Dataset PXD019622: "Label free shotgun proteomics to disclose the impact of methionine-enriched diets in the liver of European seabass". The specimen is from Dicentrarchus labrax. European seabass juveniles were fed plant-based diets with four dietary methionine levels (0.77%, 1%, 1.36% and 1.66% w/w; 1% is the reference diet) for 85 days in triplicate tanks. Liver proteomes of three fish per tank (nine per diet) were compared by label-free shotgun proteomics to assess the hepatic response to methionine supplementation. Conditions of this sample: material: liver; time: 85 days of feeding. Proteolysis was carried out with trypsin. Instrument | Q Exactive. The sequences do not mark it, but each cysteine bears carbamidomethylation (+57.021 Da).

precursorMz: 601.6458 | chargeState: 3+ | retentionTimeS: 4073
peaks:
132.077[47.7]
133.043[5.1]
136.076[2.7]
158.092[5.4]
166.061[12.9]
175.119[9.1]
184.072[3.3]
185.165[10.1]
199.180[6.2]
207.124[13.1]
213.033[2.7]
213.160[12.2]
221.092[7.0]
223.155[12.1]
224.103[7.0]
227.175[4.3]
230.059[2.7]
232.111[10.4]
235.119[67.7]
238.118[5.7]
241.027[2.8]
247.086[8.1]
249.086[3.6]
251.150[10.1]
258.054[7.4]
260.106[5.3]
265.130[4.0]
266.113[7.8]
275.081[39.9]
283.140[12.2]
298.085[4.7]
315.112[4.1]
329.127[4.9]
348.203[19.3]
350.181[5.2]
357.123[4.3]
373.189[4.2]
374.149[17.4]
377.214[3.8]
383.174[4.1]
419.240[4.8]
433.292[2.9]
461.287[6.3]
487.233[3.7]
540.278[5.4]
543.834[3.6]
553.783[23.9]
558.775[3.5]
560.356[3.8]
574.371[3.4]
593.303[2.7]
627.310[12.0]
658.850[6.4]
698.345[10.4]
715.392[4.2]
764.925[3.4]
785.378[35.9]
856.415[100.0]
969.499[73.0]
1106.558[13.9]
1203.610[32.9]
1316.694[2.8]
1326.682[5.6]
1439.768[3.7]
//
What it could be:
- NCVILPHIASASYTTR (confidence 99%)
Modifications: only the fixed ones | Molecular formula: C78H127N23O24S | Calculated mass: 1801.9145 Da | Protein match: Glyoxylate reductase/hydroxypyruvate reductase (grhprb, A0A8C4IWT2) | Residues: 318-333 | Protein's organism: Dicentrarchus labrax | Precursor neutral mass: 1801.916 Da
Assigned peaks: 133.043 = imm(C(cam)); 136.076 = imm(Y); 158.092 = y1-NH3; 175.119 = y1; 185.165 = int(VI-CO); 199.180 = int(IL-CO); 207.124 = int(PH-CO); 213.160 = int(VI); 223.155 = int(HI-CO); 227.175 = int(IL); 232.111 = int(CV-CO); 235.119 = int(PH); 247.086 = a2; 251.150 = int(HI); 258.054 = b2-NH3; 260.106 = int(CV); 275.081 = b2; 348.203 = int(LPH); 357.123 = b3-NH3; 373.189 = int(CVI); 374.149 = b3; 377.214 = y3; 419.240 = int(PHIA); 461.287 = int(ILPH); 487.233 = b4; 540.278 = y4; 553.783 = y10++; 593.303 = y11-H2O++; 627.310 = y5; 658.850 = y12++; 698.345 = y6; 715.392 = y13++; 764.925 = y14++; 785.378 = y7; 856.415 = y8; 969.499 = y9; 1106.558 = y10; 1203.610 = y11; 1316.694 = y12